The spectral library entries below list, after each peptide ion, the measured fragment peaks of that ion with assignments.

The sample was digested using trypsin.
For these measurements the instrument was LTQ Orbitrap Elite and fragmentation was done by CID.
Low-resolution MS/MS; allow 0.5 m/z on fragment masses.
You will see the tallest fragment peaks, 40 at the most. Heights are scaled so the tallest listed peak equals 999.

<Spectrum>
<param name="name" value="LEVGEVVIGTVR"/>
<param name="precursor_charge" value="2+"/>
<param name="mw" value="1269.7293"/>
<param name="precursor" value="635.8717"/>
<masses>215.12 243.20 342.18 375.26 414.37 432.28 492.68 493.43 496.18 505.89 510.16 514.83 528.10 545.35 579.12 597.38 599.35 607.28 609.33 613.24 614.36 616.06 617.28 618.14 621.58 623.77 626.68 627.39 644.44 708.51 726.39 740.49 743.53 821.45 827.57 839.53 872.56 896.58 929.63 1028.66</masses>
<heights>125 308 161 268 93 992 114 82 83 89 137 523 266 756 78 80 131 139 259 85 104 240 87 251 69 132 670 189 844 77 371 78 697 81 164 663 172 217 999 837</heights>
<assignment>"a2" "b2" "b3" "y3" "y4-H2O" "y4" "" "" "" "y10-H2O^2+" "b5-H2O" "y10^2+" "" "y5" "y11^2+" "" "a6" "" "b6-H2O" "" "" "" "" "" "" "" "precursor-H2O^2+" "" "y6" "b7-H2O" "b7" "" "y7" "b8-H2O" "" "b8" "y8" "b9" "y9" "y10"</assignment>
</Spectrum>
Reliability: 99%